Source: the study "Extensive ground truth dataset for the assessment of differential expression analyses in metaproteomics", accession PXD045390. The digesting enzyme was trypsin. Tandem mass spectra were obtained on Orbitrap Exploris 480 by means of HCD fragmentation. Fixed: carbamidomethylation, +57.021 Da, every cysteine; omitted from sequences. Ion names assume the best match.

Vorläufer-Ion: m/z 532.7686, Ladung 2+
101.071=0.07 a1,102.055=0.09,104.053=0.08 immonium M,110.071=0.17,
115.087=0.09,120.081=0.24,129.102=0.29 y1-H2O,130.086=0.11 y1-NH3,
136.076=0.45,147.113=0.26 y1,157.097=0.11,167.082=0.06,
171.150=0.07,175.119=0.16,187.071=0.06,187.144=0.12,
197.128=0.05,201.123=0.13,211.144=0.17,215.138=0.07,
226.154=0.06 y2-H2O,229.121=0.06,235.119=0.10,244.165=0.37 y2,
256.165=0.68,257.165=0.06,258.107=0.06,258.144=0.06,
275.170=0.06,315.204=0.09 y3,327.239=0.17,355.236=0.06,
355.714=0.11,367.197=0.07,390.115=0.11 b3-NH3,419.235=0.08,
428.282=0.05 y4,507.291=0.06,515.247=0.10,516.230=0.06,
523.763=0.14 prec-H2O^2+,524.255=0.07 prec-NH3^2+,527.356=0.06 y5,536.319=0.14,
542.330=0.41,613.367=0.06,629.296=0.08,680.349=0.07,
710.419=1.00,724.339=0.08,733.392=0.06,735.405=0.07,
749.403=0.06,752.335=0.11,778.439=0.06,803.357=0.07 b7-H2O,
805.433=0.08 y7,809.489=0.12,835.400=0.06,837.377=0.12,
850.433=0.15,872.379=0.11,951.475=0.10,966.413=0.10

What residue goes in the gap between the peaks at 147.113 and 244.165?
The match is proline (P): gap 97.052, residue mass 97.053.

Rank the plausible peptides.
QMM[+15.9949]MVLAPK
Posterior probability: 0.85
Next best: QMMM[+15.9949]VLAPK, 0.10
Same sequence; the site is what is uncertain.
Another precursor seems to contribute: VGVVPAPGIAGK (2+), giving 157.097 b2; 256.165 b3; 275.170 y3; 355.236 b4; 542.330 y6; 613.367 y7; 710.419 y8; 809.489 y9